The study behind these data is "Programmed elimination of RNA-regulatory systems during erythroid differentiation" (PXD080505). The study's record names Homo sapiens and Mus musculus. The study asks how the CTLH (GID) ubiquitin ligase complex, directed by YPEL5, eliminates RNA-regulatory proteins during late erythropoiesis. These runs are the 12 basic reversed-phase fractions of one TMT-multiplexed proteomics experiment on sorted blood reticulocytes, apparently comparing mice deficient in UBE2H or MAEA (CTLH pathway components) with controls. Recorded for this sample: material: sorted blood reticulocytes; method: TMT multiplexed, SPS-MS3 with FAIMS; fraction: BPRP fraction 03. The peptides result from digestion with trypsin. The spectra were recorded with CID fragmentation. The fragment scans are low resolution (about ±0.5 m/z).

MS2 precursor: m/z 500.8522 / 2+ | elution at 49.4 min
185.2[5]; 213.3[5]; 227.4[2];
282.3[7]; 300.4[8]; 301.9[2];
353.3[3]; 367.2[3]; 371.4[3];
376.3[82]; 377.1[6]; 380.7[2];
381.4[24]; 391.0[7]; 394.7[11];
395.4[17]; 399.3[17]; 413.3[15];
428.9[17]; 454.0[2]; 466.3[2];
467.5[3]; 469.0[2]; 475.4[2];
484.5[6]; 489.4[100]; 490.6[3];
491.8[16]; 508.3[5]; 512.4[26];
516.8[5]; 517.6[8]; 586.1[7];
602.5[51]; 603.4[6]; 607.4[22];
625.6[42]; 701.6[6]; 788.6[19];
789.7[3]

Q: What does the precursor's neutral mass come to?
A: It comes to 999.690 Da, via (m/z − 1.00728) × 2.

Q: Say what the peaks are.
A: {"y1": 376.3, "y2": 489.4, "y3": 602.5, "y4": 701.6, "y5": 788.6, "y5(2+)": 394.7, "b2": 213.3, "b4": 399.3, "b5": 512.4, "b6": 625.6, "b3-18": 282.3, "b4-18": 381.4, "b6-18": 607.4, "a2": 185.2, "a4": 371.4, "precursor-18(2+)": 491.8, "y1 M+1": 377.1, "y2 M+1": 490.6, "y3 M+1": 603.4, "y5 M+1": 789.7}

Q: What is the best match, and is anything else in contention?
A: {"LVSVLIK[TMT6plex]": "strong"}